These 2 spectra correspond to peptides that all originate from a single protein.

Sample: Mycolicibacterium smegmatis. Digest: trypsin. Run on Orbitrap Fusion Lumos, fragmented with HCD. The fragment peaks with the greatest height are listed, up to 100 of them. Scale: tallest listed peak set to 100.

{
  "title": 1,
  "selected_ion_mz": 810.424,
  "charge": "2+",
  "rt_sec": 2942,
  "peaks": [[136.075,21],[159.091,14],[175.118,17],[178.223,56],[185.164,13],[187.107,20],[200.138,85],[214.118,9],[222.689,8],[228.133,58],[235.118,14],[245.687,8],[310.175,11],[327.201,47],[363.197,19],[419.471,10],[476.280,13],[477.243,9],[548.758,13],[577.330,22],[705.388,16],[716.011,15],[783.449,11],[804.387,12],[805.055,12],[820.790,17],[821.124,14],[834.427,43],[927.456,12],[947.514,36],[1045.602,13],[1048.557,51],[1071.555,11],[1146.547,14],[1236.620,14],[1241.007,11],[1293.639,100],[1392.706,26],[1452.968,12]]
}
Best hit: NLVGGMTLEQTLTSR
Assignment confidence: 0.99
Annotated peaks:
- 1293.64: y12
- 200.14: a2
- 228.13: b2
- 1048.56: y9
- 327.20: b3
- 834.43: y7
- 947.51: y8
- 1392.71: y13
- 577.33: y5
- 363.20: y3
- 175.12: y1
- 705.39: y6
- 1236.62: y11
- 476.28: y4
- 310.18: b3-NH3
- 214.12: internal VGG

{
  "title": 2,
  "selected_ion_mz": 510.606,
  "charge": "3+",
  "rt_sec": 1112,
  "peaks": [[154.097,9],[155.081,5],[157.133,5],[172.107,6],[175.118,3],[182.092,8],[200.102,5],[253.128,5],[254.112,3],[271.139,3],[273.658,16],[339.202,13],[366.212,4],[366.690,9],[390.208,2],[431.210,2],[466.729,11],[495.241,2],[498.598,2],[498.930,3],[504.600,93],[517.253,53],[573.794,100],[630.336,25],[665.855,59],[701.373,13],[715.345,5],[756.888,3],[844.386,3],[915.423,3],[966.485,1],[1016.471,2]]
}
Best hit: QAAILTAEADRQSR
Assignment confidence: 0.99
Annotated peaks:
- 573.79: y10^2
- 504.60: prec-H2O^3
- 665.86: y12^2
- 517.25: y9^2
- 630.34: y11^2
- 273.66: y4^2
- 701.37: y13^2
- 466.73: y8^2
- 366.69: y6^2
- 182.09: b2-H2O
- 172.11: a2
- 200.10: b2
- 253.13: b3-H2O
- 715.35: y6-NH3
- 366.21: b4-H2O
- 271.14: b3
- 175.12: y1
- 915.42: y8-NH3
- 844.39: y7-NH3
- 254.11: b3-NH3
- 390.21: y3
- 431.21: y7^2
- 1016.47: y9-NH3
- 966.49: b10-H2O

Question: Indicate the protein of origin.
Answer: SPFH domain/band 7 family protein (MSMEI_3074, I7FLD9).

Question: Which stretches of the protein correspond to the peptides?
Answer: NLVGGMTLEQTLTSR (124-138), QAAILTAEADRQSR (222-235).

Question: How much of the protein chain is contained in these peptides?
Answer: A total of 29 of 408 residues (7%).